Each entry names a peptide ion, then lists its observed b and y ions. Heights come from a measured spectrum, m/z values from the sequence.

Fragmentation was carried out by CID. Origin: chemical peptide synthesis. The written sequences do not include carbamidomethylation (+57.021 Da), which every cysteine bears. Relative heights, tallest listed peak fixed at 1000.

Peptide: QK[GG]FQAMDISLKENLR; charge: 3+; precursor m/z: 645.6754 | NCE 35
288.203/10 <y2>
330.195/20 <y5++>
371.204/10 <b2>
386.737/60 <y6++>
402.246/70 <y3>
430.253/150 <y7++>
482.221/10 <b7++>
486.795/800 <y8++>
518.272/20 <b3>
531.289/230 <y4>
538.763/20 <b8++>
544.309/240 <y9++>
609.829/180 <y10++>
645.348/20 <y11++>
659.383/170 <y5>
702.869/10 <b11++>
709.377/330 <y12++>
717.368/130 <b5>
772.468/70 <y6>
782.911/1000 <y13++>
848.408/20 <b6>
859.500/180 <y7>
880.954/10 <b14++>
903.980/10 <y14++>
963.435/40 <b7>
972.584/70 <y8>
1087.611/20 <y9>

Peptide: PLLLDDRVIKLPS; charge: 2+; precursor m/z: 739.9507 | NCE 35
316.187/42 <y3>
324.228/28 <b3>
444.282/28 <y4>
461.771/14 <b8++>
518.313/28 <b9++>
552.339/56 <b5>
582.361/183 <b10++>
634.882/56 <y11++>
638.903/1000 <b11++>
667.366/42 <b6>
687.429/197 <b12++>
691.424/14 <y12++>
812.535/56 <y7>
922.536/42 <b8>
927.562/70 <y8>
1035.620/183 <b9>
1042.589/28 <y9>
1155.673/28 <y10>
1163.715/183 <b10>
1276.799/268 <b11>

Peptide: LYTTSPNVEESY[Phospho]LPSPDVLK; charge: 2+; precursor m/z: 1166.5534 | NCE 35
359.265/30 <y3>
474.292/30 <y4>
566.282/30 <b5>
571.345/250 <y5>
599.791/20 <y10++>
658.377/50 <y6>
728.834/10 <y12++>
755.430/1000 <y7>
777.378/10 <b7>
778.368/20 <y13++>
835.390/20 <y14++>
868.514/470 <y8>
876.446/120 <b8>
883.916/540 <y15++>
927.432/120 <y16++>
977.956/150 <y17++>
1005.489/50 <b9>
1028.480/340 <y18++>
1110.011/200 <y19++>
1111.543/220 <y9>
1134.531/130 <b10>
1198.576/280 <y10>
1221.563/10 <b11>
1327.618/100 <y11>
1456.661/310 <y12>
1464.593/110 <b12>
1555.729/90 <y13>
1577.677/410 <b13>
1669.772/70 <y14>
1674.730/10 <b14>
1761.762/70 <b15>
1766.825/730 <y15>
1853.857/140 <y16>
1858.815/10 <b16>
1954.905/20 <y17>
1973.842/20 <b17>

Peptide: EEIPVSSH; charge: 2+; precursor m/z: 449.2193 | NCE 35
156.077/10 <y1>
243.109/30 <y2>
259.092/40 <b2>
263.635/370 <y5++>
320.177/40 <y6++>
330.141/170 <y3>
372.177/100 <b3>
384.698/20 <y7++>
429.209/70 <y4>
526.262/1000 <y5>
639.346/40 <y6>

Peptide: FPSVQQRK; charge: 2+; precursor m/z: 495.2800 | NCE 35
245.128/90 <b2>
303.214/40 <y2>
329.703/10 <y5++>
332.160/40 <b3>
373.219/260 <y6++>
421.746/1000 <y7++>
431.229/400 <b4>
559.287/240 <b5>
658.399/100 <y5>
745.432/390 <y6>
842.484/50 <y7>
843.447/50 <b7>